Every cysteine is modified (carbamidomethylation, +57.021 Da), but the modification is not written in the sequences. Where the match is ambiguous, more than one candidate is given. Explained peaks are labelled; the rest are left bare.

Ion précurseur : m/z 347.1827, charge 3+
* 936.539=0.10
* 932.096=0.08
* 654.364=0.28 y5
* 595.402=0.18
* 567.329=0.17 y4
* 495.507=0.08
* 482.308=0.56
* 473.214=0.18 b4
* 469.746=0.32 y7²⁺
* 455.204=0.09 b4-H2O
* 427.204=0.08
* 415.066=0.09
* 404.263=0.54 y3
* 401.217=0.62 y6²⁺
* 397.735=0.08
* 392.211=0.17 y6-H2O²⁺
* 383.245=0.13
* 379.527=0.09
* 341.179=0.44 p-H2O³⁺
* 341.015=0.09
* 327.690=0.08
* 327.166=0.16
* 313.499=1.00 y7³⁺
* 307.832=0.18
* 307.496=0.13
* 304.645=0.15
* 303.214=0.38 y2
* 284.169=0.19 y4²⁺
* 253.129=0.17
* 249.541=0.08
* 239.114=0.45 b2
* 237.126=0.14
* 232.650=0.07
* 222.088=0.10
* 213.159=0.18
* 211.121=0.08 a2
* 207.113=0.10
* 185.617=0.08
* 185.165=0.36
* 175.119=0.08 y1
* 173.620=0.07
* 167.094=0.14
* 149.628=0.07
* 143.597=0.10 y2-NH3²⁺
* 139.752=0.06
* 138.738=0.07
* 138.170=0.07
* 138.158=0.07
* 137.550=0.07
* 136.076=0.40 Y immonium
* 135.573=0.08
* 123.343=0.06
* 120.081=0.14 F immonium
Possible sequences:
  THFSYTKR (99%)
Molecular formula: C47H70N14O13 | Theoretical neutral mass: 1038.5247 Da | Precursor error: +1.5 ppm | Share of listed intensity explained: 57% | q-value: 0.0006 | Protein match: Potassium-activated aldehyde dehydrogenase, mitochondrial (ALD4, P46367) | Protein's organism: Saccharomyces cerevisiae

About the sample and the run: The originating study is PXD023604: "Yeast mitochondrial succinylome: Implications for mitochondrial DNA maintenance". Sample: Saccharomyces cerevisiae. Conditions of this sample: material: mitochondria (mitoplasts); genotype: wild type; extract: anti-succinyllysine enrichment. The peptides result from digestion with trypsin. Mass spectrometer LTQ Orbitrap Elite, fragmentation HCD.